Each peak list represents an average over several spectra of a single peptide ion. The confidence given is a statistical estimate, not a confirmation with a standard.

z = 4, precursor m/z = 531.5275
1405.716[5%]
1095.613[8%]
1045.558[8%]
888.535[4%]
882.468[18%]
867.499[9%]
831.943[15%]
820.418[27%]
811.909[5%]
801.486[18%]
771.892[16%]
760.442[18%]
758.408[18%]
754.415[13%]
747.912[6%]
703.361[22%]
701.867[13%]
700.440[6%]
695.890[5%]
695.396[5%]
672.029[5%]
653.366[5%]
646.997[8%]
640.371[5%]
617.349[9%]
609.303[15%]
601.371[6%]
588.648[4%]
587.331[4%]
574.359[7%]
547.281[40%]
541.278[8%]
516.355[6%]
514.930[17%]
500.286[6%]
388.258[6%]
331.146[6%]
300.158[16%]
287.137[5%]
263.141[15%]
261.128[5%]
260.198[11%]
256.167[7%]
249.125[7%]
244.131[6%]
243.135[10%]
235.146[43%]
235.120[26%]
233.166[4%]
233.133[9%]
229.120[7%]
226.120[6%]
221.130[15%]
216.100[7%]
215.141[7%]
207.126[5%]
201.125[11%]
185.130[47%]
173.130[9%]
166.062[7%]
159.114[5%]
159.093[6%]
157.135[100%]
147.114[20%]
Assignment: ALALDPHSSNNDKWNSLLK, very strong
Mods: none | Chemical formula: C93H147N27O30 | Theoretical neutral mass: 2122.0807 Da | Share of listed intensity explained: 54% | Backbone bonds with an ion: 10 of 18 | From protein: Cellulose synthase operon protein C (bcsC, P37650) | Taxon: Escherichia coli | Order not shown by the fragments: A1-L2, L4-D5, S8-D12, N15-L17
Peak assignments:
  157.14 a2
  185.13 b2
  547.28 y14+++
  820.42 y14++
  235.12 int PH
  703.36 y12++
  147.11 y1
  760.44 y6
  514.93 y13+++
  771.89 y13++
  300.16 int ALD
  260.20 y2
  201.13 int SL
  173.13 int SL-CO
  647.00 y17+++
  256.17 b3
  229.12 int LD
  574.36 y5
  244.13 int DK
  159.09 imm W
  811.91 y14-NH3++
  1405.72 y12
  207.13 int PH-CO
  888.54 y7

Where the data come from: Derived from Escherichia coli. MS/MS fragmentation: HCD.